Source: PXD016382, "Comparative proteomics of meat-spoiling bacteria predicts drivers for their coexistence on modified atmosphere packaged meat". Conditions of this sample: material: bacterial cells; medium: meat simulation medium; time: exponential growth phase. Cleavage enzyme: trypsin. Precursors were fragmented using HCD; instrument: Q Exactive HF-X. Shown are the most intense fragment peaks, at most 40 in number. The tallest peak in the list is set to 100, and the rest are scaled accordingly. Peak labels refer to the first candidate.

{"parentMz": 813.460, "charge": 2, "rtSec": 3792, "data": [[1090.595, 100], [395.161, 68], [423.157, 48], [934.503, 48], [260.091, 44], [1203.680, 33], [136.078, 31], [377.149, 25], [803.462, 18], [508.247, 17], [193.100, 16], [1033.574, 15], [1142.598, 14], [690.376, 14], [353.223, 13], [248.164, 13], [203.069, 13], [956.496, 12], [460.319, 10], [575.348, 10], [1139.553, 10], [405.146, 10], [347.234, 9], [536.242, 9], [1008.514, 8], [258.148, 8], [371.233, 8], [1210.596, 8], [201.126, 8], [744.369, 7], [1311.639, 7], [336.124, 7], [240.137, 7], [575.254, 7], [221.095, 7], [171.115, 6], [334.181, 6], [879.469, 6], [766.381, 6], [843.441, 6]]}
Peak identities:
y8: 956.496
y10 +SV: 1142.598
b2 +GI: 171.115
b3 +S: 258.148
b4 +L: 371.233
b3-18: 240.137
b4-18: 353.223
Imm-Y: 136.078
Suggested sequence: GISLISVATYFNVNK
Posterior probability: 0.90
Alternatives: none
Mods: none
Monoisotopic mass: 1624.8825 Da
Share of listed intensity explained: 14%
Bond coverage: 5 of 14
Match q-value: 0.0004
Protein match: Antirepressor (CKN69_00800, A0A5F0MQC7)
Location: 19-33
Measured neutral mass: 1624.905 Da
Stretches of unproven order: G1-I2, S6-V7, A8-K15
Probable second peptide in the scan: SDGYIGVMIDDLVTK [z=2] - b2 203.069, y2 248.164, b3 260.091, y3 347.234, b4 423.157, y4 460.319, b5 536.242, y5 575.348, y6 690.376, y7 803.462, y8 934.503, y9 1033.574, y10 1090.595, y11 1203.680